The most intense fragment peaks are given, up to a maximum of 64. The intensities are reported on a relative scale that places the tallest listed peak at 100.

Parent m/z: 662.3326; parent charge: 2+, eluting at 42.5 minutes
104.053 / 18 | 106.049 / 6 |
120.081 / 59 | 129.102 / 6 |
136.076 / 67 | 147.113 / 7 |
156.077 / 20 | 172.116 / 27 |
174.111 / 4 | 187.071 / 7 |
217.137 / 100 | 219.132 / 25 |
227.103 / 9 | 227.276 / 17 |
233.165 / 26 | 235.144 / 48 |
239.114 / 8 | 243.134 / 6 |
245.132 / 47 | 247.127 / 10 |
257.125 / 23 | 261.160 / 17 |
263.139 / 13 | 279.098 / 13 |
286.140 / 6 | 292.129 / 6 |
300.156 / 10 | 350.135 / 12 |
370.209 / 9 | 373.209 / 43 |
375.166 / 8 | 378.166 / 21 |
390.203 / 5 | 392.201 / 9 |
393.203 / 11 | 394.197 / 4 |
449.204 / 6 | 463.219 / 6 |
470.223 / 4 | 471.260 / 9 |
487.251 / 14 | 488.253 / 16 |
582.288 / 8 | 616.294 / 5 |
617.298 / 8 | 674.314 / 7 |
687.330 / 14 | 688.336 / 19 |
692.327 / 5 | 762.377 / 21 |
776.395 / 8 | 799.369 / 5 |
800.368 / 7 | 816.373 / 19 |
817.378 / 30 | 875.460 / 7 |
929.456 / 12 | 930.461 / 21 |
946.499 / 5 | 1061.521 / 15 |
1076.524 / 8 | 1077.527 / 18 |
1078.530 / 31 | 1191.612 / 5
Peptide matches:
#1 VYDALYQTITH	99%
Monoisotopic mass: 1322.6507 Da
Cleavages seen: 8 of 10
Observed mass: 1322.651 Da
Annotated peaks: 136.076 is imm(Y), 235.144 is a2, 245.132 is b2-18, 257.125 is y2, 378.166 is b3, 762.377 is y6, 156.077 is y1, 1061.521 is y9, 263.139 is b2, 350.135 is internal YDA, 300.156 is internal DAL, 471.260 is y4, 370.209 is y3, 239.114 is y2-18, 582.288 is y5-17, 875.460 is y7, 463.219 is internal YDAL, 449.204 is b4, 946.499 is y8

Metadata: The proteins were cleaved with trypsin. Frag. method: HCD.